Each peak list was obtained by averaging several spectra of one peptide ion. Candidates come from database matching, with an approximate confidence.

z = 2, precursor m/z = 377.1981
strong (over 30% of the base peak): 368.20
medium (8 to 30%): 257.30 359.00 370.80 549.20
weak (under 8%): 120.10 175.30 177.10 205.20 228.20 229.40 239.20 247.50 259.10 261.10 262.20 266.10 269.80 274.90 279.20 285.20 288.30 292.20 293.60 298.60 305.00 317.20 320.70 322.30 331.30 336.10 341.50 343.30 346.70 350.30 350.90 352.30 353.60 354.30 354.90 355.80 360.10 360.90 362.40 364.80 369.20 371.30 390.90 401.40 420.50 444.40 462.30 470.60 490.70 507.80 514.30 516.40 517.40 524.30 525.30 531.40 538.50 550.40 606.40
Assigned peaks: y1 = 175.30, b2 = 205.20, y2 = 288.30, b3 = 292.20, p-H2O²⁺ = 368.20, y4 = 462.30, y5 = 549.20, y6 = 606.40
Candidates, best first:
1. FGSSSLR (high, 90%)
Modified residues: none | Molecular formula: C32H52N10O11 | Theoretical neutral mass: 752.3817 Da | Backbone bonds with an ion: 5 of 6 | From protein: Probable ubiquitin fusion degradation protein C12B10.01c (SPAC12B10.01c, Q10435) | Location: 912-918

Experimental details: Sample: Schizosaccharomyces pombe. The experiment used CID for fragmentation. Fragment tolerance: 0.5 m/z.